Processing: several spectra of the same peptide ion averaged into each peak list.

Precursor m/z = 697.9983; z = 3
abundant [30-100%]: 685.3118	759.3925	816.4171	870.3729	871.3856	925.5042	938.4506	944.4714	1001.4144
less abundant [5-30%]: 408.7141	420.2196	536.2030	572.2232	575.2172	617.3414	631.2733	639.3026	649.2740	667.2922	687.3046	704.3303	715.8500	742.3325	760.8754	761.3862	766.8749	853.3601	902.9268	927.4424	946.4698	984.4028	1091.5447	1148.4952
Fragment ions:
y3: 420.2196
y6: 759.3925
y7: 816.4171
y7++: 408.7141
y8: 944.4714
y9: 1091.5447
y12++: 704.3303
y13++: 760.8754
b7: 572.2232
b8: 685.3118
b9: 742.3325
b10: 870.3729
b11: 1001.4144
b12: 1148.4952
y8-NH3: 927.4424
b8-H2O: 667.2922
b10-NH3: 853.3601
b11-NH3: 984.4028
y13++ 13C: 761.3862
Proposed sequence: GSSGPDAIGQMFQGPELWSK
How sure: 90%
Mods: none | Explained intensity: 67% | Bonds covered: 9 of 19

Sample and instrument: Source species: Zea mays. The method of fragmentation was CID.